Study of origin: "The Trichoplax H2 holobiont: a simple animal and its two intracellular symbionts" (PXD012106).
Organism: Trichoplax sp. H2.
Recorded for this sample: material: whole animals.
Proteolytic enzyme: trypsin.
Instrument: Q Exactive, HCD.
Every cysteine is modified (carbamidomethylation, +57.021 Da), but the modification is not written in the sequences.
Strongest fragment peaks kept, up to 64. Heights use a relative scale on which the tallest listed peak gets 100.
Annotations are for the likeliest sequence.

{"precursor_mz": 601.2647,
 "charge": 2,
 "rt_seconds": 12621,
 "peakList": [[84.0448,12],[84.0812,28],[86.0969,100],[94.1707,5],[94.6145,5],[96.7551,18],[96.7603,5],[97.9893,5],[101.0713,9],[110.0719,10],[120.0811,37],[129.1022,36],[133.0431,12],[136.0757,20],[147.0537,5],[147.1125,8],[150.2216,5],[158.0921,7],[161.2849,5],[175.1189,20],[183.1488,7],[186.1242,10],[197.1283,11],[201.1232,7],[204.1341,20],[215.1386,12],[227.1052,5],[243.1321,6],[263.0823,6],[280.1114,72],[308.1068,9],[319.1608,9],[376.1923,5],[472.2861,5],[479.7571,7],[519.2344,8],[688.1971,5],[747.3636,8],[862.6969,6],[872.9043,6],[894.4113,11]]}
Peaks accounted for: y1 at 147.1125, y2 at 204.1341, y3 at 319.1608, y5 at 519.2344, y7 at 747.3636, y8 at 894.4113, b2 at 308.1068, y1-H2O at 129.1022, y2-H2O at 186.1242, a1 at 133.0431, a2 at 280.1114, IE-CO internal at 215.1386, IE internal at 243.1321, immonium E-H2O at 84.0448, immonium K-NH3 at 84.0812, immonium L/I at 86.0969, immonium F at 120.0811
Ranked matches: {"CFFDIEADGK": "confident, 99%"}
Calculated mass: 1200.5121 Da; Intensity explained: 68%; Bonds covered: 6 of 9; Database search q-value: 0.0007; Precursor neutral mass: 1200.515 Da; Order taken from the database: C1-F2, D4-I5, E6-A7